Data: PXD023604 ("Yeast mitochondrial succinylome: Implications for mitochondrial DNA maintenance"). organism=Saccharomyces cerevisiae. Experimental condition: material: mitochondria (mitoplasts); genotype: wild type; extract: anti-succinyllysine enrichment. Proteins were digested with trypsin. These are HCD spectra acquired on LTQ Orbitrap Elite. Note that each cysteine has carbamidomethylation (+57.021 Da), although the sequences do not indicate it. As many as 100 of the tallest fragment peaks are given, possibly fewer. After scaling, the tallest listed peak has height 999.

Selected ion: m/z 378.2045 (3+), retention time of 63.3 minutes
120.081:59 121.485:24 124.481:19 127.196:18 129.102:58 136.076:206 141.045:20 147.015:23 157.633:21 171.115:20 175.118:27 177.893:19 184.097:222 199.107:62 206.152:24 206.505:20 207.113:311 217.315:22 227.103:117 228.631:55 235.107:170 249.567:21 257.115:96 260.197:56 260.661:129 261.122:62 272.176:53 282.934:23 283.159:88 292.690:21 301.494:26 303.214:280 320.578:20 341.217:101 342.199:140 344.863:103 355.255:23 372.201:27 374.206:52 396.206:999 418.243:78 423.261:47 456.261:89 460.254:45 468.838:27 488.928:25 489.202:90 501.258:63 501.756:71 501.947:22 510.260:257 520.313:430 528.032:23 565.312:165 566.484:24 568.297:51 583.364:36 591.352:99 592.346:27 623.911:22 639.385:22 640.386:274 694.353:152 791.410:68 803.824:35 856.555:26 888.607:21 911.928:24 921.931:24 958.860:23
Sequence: LK[Succinyl]PEFDKR 0.99
Formula: C51H81N13O16; Calculated monoisotopic mass: 1131.5924 Da; Precursor mass error: -0.7 ppm; Cleavages seen: 7 of 7; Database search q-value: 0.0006; Protein match: Peroxiredoxin PRX1, mitochondrial (PRX1, P34227); Position in protein: 101-108
Explained peaks: immonium F at 120.081, y1 at 175.118, internal PE-CO at 199.107, internal PE at 227.103, y4++ at 283.159, y2 at 303.214, b2 at 342.199, prec-H2O+++ at 372.201, y6++ at 396.206, y3 at 418.243, internal PEFD at 489.202, y7-H2O++ at 501.258, y7-NH3++ at 501.756, y7++ at 510.260, y4 at 565.312, b4 at 568.297, y5 at 694.353, y6 at 791.410